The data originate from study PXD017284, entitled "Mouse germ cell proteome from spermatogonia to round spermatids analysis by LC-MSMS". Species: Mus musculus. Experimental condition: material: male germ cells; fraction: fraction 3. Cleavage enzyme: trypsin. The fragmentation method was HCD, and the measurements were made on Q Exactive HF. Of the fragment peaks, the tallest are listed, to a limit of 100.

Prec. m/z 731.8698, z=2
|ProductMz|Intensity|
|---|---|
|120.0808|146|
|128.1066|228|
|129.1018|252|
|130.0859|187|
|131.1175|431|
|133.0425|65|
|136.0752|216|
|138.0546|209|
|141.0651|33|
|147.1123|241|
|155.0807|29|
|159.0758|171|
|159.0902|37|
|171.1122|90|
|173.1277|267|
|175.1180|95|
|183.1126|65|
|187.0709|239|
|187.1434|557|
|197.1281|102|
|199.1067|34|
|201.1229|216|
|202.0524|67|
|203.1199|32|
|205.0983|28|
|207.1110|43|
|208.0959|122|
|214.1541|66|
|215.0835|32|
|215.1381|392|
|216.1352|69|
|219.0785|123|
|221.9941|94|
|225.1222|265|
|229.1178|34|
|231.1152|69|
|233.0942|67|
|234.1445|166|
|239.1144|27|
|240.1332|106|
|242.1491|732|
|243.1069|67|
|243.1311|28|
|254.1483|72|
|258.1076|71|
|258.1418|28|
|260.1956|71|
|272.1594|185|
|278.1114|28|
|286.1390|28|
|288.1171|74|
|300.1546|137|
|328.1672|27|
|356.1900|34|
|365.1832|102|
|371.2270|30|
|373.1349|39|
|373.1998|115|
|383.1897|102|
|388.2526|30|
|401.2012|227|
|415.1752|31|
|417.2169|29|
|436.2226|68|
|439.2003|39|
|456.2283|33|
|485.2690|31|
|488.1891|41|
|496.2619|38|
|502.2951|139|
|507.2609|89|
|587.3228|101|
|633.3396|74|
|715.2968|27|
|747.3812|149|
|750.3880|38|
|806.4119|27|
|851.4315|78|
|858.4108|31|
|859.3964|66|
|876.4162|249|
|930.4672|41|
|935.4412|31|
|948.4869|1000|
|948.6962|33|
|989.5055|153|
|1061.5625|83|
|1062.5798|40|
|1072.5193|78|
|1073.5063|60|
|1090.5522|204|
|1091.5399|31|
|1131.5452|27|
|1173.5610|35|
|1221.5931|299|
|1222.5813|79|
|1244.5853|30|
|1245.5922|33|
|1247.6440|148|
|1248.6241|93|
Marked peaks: [(147.1123, "y1"), (260.1956, "y2"), (388.2526, "y3"), (502.2951, "y4"), (633.3396, "y5"), (747.3812, "y6"), (876.4162, "y7"), (989.5055, "y8"), (1090.5522, "y9"), (1221.5931, "y10"), (242.1491, "b2"), (587.3228, "b5"), (129.1018, "y1-18"), (130.0859, "y1-17"), (371.2270, "y3-17"), (485.2690, "y4-17"), (858.4108, "y7-18"), (859.3964, "y7-17"), (225.1222, "b2-17"), (456.2283, "b4-18"), (214.1541, "a2"), (356.1900, "int NQL"), (488.1891, "int NMNQ")]
Plausible peptides:
* LQMTIENMNQLK: almost certain, 99%
Formula: C61H107N17O20S2; Intensity explained: 29%; Bonds covered: 10 of 11; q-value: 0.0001; Source protein: Mini-chromosome maintenance complex-binding protein (Mcmbp, Q8R3C0); Precursor neutral mass: 1461.725 Da